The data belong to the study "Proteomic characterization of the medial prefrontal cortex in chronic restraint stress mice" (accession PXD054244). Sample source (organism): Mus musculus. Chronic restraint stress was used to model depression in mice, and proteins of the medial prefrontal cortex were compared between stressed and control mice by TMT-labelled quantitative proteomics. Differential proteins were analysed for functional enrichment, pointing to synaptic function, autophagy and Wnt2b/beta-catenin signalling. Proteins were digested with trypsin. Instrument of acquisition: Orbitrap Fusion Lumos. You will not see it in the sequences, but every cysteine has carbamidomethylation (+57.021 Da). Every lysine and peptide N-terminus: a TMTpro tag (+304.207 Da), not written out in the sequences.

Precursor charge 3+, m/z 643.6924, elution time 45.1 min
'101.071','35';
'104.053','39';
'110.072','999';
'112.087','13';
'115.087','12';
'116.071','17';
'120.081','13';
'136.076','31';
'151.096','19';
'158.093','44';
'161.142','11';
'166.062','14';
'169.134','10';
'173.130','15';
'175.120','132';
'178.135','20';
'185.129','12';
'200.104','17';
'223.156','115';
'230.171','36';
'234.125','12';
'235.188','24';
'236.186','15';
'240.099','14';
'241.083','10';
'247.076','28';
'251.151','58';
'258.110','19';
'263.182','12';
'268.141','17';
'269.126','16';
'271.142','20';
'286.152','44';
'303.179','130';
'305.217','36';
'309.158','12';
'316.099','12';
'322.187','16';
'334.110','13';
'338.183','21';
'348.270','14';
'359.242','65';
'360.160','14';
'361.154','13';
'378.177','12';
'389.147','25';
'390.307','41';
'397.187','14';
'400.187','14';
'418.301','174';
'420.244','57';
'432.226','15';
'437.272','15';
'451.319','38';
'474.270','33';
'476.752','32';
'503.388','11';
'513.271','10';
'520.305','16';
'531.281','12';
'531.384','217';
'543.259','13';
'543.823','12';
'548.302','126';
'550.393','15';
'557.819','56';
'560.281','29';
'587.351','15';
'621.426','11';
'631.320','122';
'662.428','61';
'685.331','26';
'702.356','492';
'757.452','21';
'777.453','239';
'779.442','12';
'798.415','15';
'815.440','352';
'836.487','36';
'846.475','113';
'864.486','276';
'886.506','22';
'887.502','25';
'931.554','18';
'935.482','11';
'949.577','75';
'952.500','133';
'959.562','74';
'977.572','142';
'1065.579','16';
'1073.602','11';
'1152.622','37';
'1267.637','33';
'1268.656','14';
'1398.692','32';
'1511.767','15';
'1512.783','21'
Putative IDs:
  LIMDSLHIAAQEQR (0.99)
Modifications: only the fixed ones
Elemental formula: C77[13C]7H142N22[15N]2O25S
Intensity explained: 83%
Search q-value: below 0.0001
From protein: Mitofusin-2 (Mfn2, Q80U63)
Location: 374-387
Taxon: Mus musculus
Order taken from the database: none
Interpreted peaks: 175.120 y(1) | 303.179 y(2) | 432.226 y(3) | 560.281 y(4) | 631.320 y(5) | 702.356 y(6) | 815.440 y(7) | 952.500 y(8) | 476.752 y(8)^2 | 1065.579 y(9) | 1152.622 y(10) | 1267.637 y(11) | 1398.692 y(12) | 1511.767 y(13) | 418.301 b(1) | 531.384 b(2) | 662.428 b(3) | 777.453 b(4) | 864.486 b(5) | 977.572 b(6) | 557.819 b(7)^2 | 158.093 y(1)-17 | 286.152 y(2)-17 | 543.259 y(4)-17 | 685.331 y(6)-17 | 798.415 y(7)-17 | 935.482 y(8)-17 | 846.475 b(5)-18 | 959.562 b(6)-18 | 390.307 a(1) | 503.388 a(2) | 836.487 a(5) | 949.577 a(6) | 185.129 int. IA | 200.104 int. AQ | 223.156 int. LH-28 | 240.099 int. QE-18 | 247.076 int. MD | 251.151 int. LH | 258.110 int. QE | 271.142 int. AAQ | 316.099 int. MDS-18 | 322.187 int. HIA | 334.110 int. MDS | 338.183 int. SLH | 360.160 int. IMD | 400.187 int. AAQE | 101.071 imm. Q | 104.053 imm. M | 110.072 imm. H | 112.087 imm. R-17 | 305.217 tag ion | 1512.783 y(13) M+1